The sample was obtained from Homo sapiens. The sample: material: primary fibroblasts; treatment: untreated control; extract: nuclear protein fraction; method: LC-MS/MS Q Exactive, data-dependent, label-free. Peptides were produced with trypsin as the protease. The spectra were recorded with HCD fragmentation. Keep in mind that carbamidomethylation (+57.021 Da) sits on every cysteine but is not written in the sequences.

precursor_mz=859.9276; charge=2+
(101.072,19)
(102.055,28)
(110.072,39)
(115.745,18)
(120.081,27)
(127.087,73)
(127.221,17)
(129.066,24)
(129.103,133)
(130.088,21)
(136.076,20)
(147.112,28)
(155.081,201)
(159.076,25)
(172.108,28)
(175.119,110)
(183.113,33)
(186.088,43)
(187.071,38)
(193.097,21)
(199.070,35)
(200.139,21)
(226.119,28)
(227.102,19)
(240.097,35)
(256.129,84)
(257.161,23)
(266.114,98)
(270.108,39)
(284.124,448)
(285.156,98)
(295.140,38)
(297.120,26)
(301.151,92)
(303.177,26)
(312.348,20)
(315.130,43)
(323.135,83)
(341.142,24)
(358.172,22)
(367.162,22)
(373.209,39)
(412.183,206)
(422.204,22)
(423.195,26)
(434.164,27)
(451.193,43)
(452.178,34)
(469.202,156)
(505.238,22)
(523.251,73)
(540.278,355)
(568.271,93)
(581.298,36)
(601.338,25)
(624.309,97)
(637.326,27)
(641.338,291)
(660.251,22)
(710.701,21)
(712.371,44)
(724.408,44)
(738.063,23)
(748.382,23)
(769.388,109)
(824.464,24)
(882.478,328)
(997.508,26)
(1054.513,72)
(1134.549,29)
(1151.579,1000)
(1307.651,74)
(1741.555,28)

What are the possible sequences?
PGEQGVPGDLGAPGPSGAR (secure)

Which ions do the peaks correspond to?
Q immonium 101.072; E immonium 102.055; a2 127.087; internal GA 129.066; b2 155.081; internal GE-CO 159.076; y1 175.119; internal QG 186.088; internal GE 187.071; internal GAP 226.119; a3 256.129; b3-H2O 266.114; internal PGD 270.108; b3 284.124; internal QGV 285.156; internal GEQ-H2O 297.120; y3 303.177; internal GEQ 315.130; b4 412.183; b5-H2O 451.193; b5-NH3 452.178; b5 469.202; a6 540.278; b6 568.271; y7-NH3 624.309; y7 641.338; y8 712.371; y9 769.388; y10 882.478; y11 997.508; y12 1054.513; y13-NH3 1134.549; y13 1151.579; y15 1307.651

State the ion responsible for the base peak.
The peak at m/z 1151.579 is assigned to y13, which represents the last 13 residues (PGDLGAPGPSGAR), charge 1+.

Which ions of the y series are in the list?
y1, y3, y7, y8, y9, y10, y11, y12, y13 and y15.